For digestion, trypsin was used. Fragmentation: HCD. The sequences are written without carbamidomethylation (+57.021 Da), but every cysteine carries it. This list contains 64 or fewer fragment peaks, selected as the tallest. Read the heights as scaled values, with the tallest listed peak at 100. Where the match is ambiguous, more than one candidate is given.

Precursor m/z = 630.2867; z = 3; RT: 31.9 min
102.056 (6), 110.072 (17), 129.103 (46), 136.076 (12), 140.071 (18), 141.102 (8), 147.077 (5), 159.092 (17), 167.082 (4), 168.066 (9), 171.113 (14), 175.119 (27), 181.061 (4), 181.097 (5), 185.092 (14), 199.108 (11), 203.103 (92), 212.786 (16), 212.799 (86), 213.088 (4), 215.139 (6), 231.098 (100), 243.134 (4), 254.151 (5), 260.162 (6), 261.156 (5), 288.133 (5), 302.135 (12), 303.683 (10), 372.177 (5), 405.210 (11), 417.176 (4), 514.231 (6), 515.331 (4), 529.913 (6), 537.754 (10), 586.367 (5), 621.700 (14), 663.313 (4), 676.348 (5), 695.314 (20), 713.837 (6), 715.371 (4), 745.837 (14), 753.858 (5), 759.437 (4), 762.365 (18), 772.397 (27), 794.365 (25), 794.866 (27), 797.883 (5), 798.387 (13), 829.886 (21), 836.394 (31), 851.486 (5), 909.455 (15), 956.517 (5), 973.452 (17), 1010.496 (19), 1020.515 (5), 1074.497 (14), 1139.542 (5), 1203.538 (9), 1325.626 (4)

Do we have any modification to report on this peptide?
Modified: yes (oxidation on M13).

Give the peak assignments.
175.119 = y1; 405.210 = y3; 836.394 = y7; 973.452 = y8; 1074.497 = y9; 537.754 = y9++; 1203.538 = y10; 695.314 = y11++; 745.837 = y12++; 794.365 = y13++; 529.913 = y13+++; 829.886 = y14++; 231.098 = b2; 302.135 = b3; 715.371 = y6-CH4SO; 772.397 = y7-CH4SO; 909.455 = y8-CH4SO; 1010.496 = y9-CH4SO; 1139.542 = y10-CH4SO; 1325.626 = y11-CH4SO; 663.313 = y11-CH4SO++; 713.837 = y12-CH4SO++; 762.365 = y13-CH4SO++; 797.883 = y14-CH4SO++; 213.088 = b2-H2O; 203.103 = a2; 171.113 = PT-CO internal; 181.097 = PT-H2O internal; 199.108 = PT internal; 288.133 = TW internal; 417.176 = TWE internal; 514.231 = PTWE internal; 102.056 = imm E; 110.072 = imm H; 159.092 = imm W; 794.866 = y13++ iso1

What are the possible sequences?
#1 TEAPTWETHGNLM[Oxidation]TER | 0.99